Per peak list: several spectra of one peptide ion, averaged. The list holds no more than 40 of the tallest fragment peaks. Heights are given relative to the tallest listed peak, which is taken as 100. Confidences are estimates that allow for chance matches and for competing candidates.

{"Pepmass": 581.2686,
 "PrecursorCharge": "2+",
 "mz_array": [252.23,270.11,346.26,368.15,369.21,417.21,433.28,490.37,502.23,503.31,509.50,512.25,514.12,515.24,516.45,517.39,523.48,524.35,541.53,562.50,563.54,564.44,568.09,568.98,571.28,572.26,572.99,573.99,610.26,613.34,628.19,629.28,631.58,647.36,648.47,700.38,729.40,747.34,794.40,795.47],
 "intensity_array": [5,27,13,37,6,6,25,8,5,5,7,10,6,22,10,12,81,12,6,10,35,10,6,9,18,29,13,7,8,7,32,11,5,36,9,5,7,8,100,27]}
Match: SS[Phospho]IFITSGNR (0.65); alternatively S[Phospho]SIFITSGNR (0.30)
The doubt is over which residue is modified.
Interpreted peaks (first sequence): b3-H3PO4 270.11, y3 346.26, b3 368.15, b3 13C 369.21, b4-H3PO4 417.21, y4 433.28, b4 515.24, precursor-H2O++ 572.26, b5-H2O 610.26, b5 628.19, b5 13C 629.28, y6 647.36, y6 13C 648.47, b6 729.40, y7 794.40, y7 13C 795.47

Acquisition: The specimen is from Plasmodium falciparum. Which fragmentation method? CID. Fragment m/z values are accurate only to about 0.5.